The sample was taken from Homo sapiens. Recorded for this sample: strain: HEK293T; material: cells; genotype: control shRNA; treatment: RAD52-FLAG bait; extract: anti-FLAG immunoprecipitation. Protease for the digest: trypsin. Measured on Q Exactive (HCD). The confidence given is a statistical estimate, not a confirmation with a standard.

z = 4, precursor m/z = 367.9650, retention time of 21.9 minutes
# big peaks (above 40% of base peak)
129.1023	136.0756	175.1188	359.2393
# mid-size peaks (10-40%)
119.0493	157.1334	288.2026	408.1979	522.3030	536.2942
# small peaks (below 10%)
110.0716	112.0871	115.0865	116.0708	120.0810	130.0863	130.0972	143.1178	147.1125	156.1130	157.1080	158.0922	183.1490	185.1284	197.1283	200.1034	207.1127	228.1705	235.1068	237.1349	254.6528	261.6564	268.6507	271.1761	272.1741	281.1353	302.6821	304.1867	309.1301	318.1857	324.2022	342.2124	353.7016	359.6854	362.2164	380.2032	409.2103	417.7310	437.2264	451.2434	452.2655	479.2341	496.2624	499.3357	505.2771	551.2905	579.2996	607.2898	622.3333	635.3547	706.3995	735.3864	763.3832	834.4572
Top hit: VKGGGHVAQIYAIR [98%]
Molecular formula: C66H109N21O17
Matched intensity: 67%
Bonds covered: 10 of 13
Protein: Small ribosomal subunit protein uS9 (RPS16, P62249)
Species: Homo sapiens
Assigned peaks: 110.0716: immonium H | 112.0871: immonium R-NH3 | 136.0756: immonium Y | 157.1080: y1-H2O | 157.1334: int. AI-CO | 158.0922: y1-NH3 | 175.1188: y1 | 185.1284: int. AI | 200.1034: int. AQ | 207.1127: int. YA-CO | 228.1705: b2 | 235.1068: int. YA | 237.1349: int. HV | 261.6564: y4(2+) | 268.6507: b6(2+) | 271.1761: y2-NH3 | 288.2026: y2 | 309.1301: int. GGGH | 318.1857: b7(2+) | 324.2022: b4-H2O | 342.2124: b4 | 353.7016: b8(2+) | 359.2393: y3 | 417.7310: b9(2+) | 505.2771: y4-NH3 | 522.3030: y4 | 536.2942: b6 | 706.3995: b8 | 834.4572: b9